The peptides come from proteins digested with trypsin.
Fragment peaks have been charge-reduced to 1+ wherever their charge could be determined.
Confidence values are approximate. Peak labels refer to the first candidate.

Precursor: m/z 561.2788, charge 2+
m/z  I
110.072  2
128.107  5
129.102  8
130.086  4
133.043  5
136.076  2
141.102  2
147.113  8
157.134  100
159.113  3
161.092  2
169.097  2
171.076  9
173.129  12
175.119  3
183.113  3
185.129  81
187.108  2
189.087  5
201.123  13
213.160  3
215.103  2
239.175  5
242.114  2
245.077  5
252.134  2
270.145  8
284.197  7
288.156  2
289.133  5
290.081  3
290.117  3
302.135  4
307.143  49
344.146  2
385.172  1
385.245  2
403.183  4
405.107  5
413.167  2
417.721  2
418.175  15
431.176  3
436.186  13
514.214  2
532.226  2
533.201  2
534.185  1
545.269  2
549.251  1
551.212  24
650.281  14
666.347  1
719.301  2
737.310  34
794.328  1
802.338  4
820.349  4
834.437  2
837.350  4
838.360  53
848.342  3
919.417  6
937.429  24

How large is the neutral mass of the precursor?
The value is 1120.543 Da, the product of (m/z − 1.00728) and 2.

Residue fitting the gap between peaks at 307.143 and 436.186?
Subtraction gives 129.043, which matches the residue mass of glutamate (E) (129.043).

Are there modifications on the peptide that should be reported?
Yes, list carbamidomethylation on C9.

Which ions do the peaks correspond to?
147.113 → y(1) +K
307.143 → y(2) +C[Carbamidomethyl]
436.186 → y(3) +E
551.212 → y(4) +D
650.281 → y(5) +V
737.310 → y(6) +S
838.360 → y(7) +T
937.429 → y(8) +V
185.129 → b(2) +AL
284.197 → b(3) +V
385.245 → b(4) +T
129.102 → y(1)-H2O
130.086 → y(1)-NH3
289.133 → y(2)-H2O
290.117 → y(2)-NH3
418.175 → y(3)-H2O
533.201 → y(4)-H2O
534.185 → y(4)-NH3
719.301 → y(6)-H2O
820.349 → y(7)-H2O
919.417 → y(8)-H2O
157.134 → a(2)
159.113 → int. SV-CO
161.092 → int. TS-CO
169.097 → int. SV-H2O
171.076 → int. TS-H2O
173.129 → int. VT-CO
183.113 → int. VT-H2O
187.108 → int. SV
189.087 → int. TS
201.123 → int. VT
213.160 → int. LV
215.103 → int. VD
245.077 → int. DE
270.145 → int. VTS-H2O
288.156 → int. VTS
290.081 → int. EC[Carbamidomethyl]
302.135 → int. SVD
344.146 → int. VDE
403.183 → int. TSVD
405.107 → int. DEC[Carbamidomethyl]
431.176 → int. SVDE
133.043 → imm. C(cam)

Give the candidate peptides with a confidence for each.
ALVTSVDEC[Carbamidomethyl]K, 99%

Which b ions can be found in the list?
b2, b3 and b4.

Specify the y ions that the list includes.
y1, y2, y3, y4, y5, y6, y7 and y8.